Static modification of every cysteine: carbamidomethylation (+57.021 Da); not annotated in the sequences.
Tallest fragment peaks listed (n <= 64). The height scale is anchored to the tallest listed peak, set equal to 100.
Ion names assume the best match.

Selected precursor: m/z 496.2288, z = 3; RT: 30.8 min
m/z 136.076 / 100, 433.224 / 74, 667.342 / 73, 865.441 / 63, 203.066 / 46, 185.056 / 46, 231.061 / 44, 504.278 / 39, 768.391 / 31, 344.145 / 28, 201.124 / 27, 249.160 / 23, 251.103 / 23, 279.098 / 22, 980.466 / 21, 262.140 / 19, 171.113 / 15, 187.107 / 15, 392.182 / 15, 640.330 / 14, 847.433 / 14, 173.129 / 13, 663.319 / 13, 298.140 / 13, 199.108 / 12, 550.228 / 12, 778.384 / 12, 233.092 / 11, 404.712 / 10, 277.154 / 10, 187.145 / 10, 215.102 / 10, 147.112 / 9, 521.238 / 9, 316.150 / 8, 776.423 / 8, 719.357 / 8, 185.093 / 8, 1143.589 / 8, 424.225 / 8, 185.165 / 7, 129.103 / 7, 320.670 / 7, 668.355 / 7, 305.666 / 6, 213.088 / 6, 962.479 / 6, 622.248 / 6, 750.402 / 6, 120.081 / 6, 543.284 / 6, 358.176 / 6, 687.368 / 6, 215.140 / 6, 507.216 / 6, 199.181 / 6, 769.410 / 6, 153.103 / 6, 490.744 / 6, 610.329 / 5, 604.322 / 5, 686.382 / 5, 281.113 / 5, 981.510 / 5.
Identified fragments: y1-H2O+ (129.103) | imm. Y (136.076) | y1+ (147.112) | int. PT-CO (171.113) | int. DP-CO (185.093) | int. PT (199.108) | a2+ (203.066) | int. DP (213.088) | b2+ (231.061) | int. IY-CO (249.160) | int. YD-CO (251.103) | y2+ (262.140) | int. IY (277.154) | int. YD (279.098) | a3+ (316.150) | b3+ (344.145) | int. K[GG]D (358.176) | int. DIY (392.182) | y6++ (433.224) | y3+ (504.278) | int. DIYD (507.216) | int. YK[GG]D (521.238) | y4+ (667.342) | y4+ isotope (668.355) | y5+ (768.391) | y6-H2O+ (847.433) | y6+ (865.441) | y7+ (980.466)
What it could be:
  DDIYDPTYK[GG]DK [99%]
Elemental formula: C65H95N15O25
Intensity explained: 68%
Bonds covered: 9 of 10
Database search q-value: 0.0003
Protein match: Stearoyl-CoA desaturase (SCD, O00767)
Protein positions: 52-62
Organism: Homo sapiens
Measured neutral mass: 1485.665 Da
Order not shown by the fragments: none

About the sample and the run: The sample analysed here came from Homo sapiens. Recorded for this sample: material: kidney cells; treatment: proteasome inhibitor MG132; dose: 1 mM; time: 16 hours; medium: SILAC DMEM with 10% dialyzed fetal bovine serum; extract: K-ε-GG ubiquitin remnant peptide enrichment; method: SILAC (heavy Arg10/Lys6 vs light), Orbitrap Elite; silac mix: ASB11 overexpression (heavy) vs empty vector (light). The protein sample was treated with trypsin for digestion. Ions fragmented via HCD.